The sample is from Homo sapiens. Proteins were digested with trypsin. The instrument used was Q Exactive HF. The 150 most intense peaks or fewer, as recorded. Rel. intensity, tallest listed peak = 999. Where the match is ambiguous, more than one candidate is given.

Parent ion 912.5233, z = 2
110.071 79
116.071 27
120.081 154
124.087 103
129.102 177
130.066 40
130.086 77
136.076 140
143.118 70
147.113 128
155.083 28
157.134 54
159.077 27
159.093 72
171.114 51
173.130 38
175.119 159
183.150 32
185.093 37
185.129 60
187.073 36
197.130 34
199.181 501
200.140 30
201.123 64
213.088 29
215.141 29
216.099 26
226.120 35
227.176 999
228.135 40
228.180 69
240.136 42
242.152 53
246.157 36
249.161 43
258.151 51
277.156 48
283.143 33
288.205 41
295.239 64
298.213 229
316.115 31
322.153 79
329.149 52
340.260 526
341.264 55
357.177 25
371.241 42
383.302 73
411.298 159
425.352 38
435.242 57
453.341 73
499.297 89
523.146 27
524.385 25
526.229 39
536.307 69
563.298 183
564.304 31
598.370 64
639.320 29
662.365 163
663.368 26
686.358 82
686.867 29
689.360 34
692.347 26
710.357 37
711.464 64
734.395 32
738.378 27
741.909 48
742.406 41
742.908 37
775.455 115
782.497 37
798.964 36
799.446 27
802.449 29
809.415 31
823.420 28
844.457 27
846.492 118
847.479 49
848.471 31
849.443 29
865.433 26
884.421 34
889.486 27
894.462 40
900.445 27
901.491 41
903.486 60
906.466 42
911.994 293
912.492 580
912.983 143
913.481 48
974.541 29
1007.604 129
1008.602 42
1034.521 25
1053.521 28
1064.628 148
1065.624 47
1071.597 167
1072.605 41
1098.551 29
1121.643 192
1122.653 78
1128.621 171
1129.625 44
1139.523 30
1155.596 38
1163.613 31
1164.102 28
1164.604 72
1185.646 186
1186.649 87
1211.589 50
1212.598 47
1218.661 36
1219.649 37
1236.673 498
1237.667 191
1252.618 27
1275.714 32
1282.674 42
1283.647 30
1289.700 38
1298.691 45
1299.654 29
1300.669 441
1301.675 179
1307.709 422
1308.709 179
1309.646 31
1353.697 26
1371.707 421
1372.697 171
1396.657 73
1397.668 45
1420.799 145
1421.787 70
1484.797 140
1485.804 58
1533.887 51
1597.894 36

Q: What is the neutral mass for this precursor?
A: The expression (m/z − 1.00728) × 2 evaluates to 1823.032 Da.

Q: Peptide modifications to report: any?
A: Yes. Mods: deamidation on N6 and oxidation on M16.

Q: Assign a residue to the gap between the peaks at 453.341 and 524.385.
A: The gap comes to 71.044. The residue that fits is alanine (A), residue mass 71.037.

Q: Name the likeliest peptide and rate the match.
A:
#1 LIILAN[Deamidated]GGPQALVQIM[Oxidation]R	0.99

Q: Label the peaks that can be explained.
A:
155.083	internal GP
157.134	internal LA-CO
159.077	internal AN[Deamidated]-CO
175.119	y1
185.129	internal LA
187.073	internal AN[Deamidated]
199.181	a2
200.140	internal VQ-CO
226.120	internal PQ
227.176	b2
228.135	internal VQ
228.180	b2 13C
242.152	internal QI
283.143	internal GPQ
298.213	internal ILA
322.153	y2
340.260	b3
341.264	b3 13C
357.177	internal LAN[Deamidated]G
371.241	y3-CH4SO
411.298	internal IILA
425.352	a4
435.242	y3
453.341	b4
499.297	y4-CH4SO
524.385	b5
536.307	y9 2+
563.298	y4
564.304	y4 13C
598.370	y5-CH4SO
662.365	y5
663.368	y5 13C
686.358	y13 2+
734.395	y14-NH3 2+
775.455	y6
799.446	y15 2+
846.492	y7
847.479	y16-NH3 2+
974.541	y8
1007.604	y9-CH4SO
1008.602	y9-CH4SO 13C
1064.628	y10-CH4SO
1065.624	y10-CH4SO 13C
1071.597	y9
1072.605	y9 13C
1121.643	y11-CH4SO
1122.653	y11-CH4SO 13C
1128.621	y10
1129.625	y10 13C
1185.646	y11
1186.649	y11 13C
1236.673	y12-CH4SO
1237.667	y12-CH4SO 13C
1283.647	y12-NH3
1300.669	y12
1301.675	y12 13C
1307.709	y13-CH4SO
1308.709	y13-CH4SO 13C
1371.707	y13
1420.799	y14-CH4SO
1484.797	y14
1485.804	y14 13C
1597.894	y15